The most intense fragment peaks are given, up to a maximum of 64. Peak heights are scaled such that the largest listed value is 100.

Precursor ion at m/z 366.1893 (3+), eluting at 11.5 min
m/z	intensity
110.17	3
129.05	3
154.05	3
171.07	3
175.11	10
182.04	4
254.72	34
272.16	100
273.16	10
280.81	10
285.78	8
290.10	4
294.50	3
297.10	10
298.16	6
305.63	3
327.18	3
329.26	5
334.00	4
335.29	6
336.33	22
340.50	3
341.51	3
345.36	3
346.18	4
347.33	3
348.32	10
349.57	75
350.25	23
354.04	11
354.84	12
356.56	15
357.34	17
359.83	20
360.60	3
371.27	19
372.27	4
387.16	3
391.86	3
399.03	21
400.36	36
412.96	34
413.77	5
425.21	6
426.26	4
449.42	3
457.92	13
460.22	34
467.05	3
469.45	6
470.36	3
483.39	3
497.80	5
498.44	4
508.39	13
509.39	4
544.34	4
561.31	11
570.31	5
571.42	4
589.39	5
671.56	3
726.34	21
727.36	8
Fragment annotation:
175.11	y(1) +R
272.16	y(2) +P
371.27	y(3) +V
508.39	y(4) +H
254.72	y(4) 2+
336.33	y(5) 2+ +Y
400.36	y(6) 2+ +K
457.92	y(7) 2+ +D
589.39	b(5)
726.34	b(6) +H
412.96	b(7) 2+ +V
354.84	b(6)-H2O 2+
110.17	immonium H
372.27	y(3) 13C
509.39	y(4) 13C
727.36	b(6) 13C
Top hit: [Gln->pyro-Glu]-QADKYHVPR
Assignment confidence: high
Chemical formula: C49H73N15O14 | Monoisotopic mass: 1095.5461 Da | Explained intensity: 45% | Backbone bonds with an ion: 7 of 8 | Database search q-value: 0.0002

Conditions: Experimental condition: run type: fraction series; organism: Methanosaeta and Candidatus Velamenicoccus archaeovorus (enrichment culture); material: cells; medium: methanogenic medium with limonene as carbon source; extract: 10 000 S pellet (10kS cells); fraction: gel slice 04. Digestion was done with trypsin. The fragmentation method was CID, and the measurements were made on LTQ Orbitrap Velos. Expect fragment mass errors of up to 0.5 m/z.